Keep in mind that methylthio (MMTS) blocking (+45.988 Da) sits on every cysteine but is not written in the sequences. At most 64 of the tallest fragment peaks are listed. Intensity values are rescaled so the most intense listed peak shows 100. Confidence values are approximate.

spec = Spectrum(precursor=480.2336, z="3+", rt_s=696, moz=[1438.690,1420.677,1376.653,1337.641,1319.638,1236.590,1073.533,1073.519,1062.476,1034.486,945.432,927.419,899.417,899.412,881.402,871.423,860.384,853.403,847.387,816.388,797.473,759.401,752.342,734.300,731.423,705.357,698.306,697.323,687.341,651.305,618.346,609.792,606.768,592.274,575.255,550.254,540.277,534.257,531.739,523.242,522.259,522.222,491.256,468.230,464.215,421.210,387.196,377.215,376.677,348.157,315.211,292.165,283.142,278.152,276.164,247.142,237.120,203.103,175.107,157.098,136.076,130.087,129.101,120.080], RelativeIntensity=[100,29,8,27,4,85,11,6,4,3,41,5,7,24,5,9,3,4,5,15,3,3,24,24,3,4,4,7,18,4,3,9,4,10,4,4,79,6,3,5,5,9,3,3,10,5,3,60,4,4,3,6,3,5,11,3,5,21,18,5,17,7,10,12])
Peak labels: 120.08 = imm F | 136.08 = imm Y | 175.11 = a2 | 203.10 = b2 | 276.16 = y2 | 292.17 = internal YK | 348.16 = b3-H2O | 376.68 = b6(2+) | 377.22 = y3 | 421.21 = internal YKE | 464.22 = y7-H2O(2+) | 522.26 = internal TYKE | 531.74 = b8(2+) | 534.26 = internal KEEF | 540.28 = y4 | 550.25 = internal YKEE | 609.79 = y9-H2O(2+) | 687.34 = y5 | 752.34 = b6 | 816.39 = y6 | 871.42 = a7 | 881.40 = b7-H2O | 899.42 = b7 | 927.42 = y7-H2O | 945.43 = y7 | 1034.49 = a8 | 1062.48 = b8 | 1073.53 = y8 | 1236.59 = y9 | 1319.64 = y10-H2O | 1337.64 = y10 | 1438.69 = parent
ID: TTYKEEFYTTR [confident, 99%]
Modifications: none
Formula: C65H95N15O22
Error: +0.9 ppm
Explained intensity: 74%
Backbone bonds with an ion: 9 of 10
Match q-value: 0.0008
Protein: PAB1-binding protein 1 (PBP1, Q57UZ7)
Protein positions: 151-161
Taxon: Trypanosoma brucei
Precursor neutral mass: 1437.679 Da
Order not shown by the fragments: T10-R11

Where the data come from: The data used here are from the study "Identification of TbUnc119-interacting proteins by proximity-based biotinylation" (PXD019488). Organism: Trypanosoma brucei. Digest: trypsin. Instrument | TripleTOF 5600.